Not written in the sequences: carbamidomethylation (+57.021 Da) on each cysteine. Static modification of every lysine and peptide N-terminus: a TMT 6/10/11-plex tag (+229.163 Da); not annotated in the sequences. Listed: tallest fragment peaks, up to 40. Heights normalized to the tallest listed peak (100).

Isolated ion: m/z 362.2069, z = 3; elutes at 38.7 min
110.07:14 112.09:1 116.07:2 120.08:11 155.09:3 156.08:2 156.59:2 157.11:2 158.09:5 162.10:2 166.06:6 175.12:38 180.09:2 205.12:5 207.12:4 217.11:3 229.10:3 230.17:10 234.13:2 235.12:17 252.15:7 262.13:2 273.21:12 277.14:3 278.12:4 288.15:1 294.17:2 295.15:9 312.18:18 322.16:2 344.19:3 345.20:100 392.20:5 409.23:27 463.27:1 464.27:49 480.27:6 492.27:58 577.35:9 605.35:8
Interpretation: DFLAPHR (secure)
Chemical formula: C47[13C]4H78N13[15N]O12
Mass error: -3.6 ppm
Intensity explained: 87%
Bond coverage: 6 of 6
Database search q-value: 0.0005
Precursor neutral mass: 1083.599 Da
Ions assigned: 175.12 is y1; 312.18 is y2; 156.59 is y2(2+); 409.23 is y3; 205.12 is y3(2+); 480.27 is y4; 345.20 is b1; 492.27 is b2; 605.35 is b3; 157.11 is y1-18; 158.09 is y1-17; 294.17 is y2-18; 295.15 is y2-17; 392.20 is y3-17; 464.27 is a2; 577.35 is a3; 207.12 is internal-PH-28; 235.12 is internal-PH; 110.07 is H immonium; 112.09 is R-17 immonium; 120.08 is F immonium; 230.17 is whole tag

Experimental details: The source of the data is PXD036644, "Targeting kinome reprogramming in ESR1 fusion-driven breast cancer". The study covers Homo sapiens and Mus musculus. Conditions of this sample: material: patient-derived xenograft tumor; clinical group: ER-positive breast cancer; fraction: 04. Proteolysis: trypsin. Instrument and fragmentation method: LTQ Orbitrap, HCD.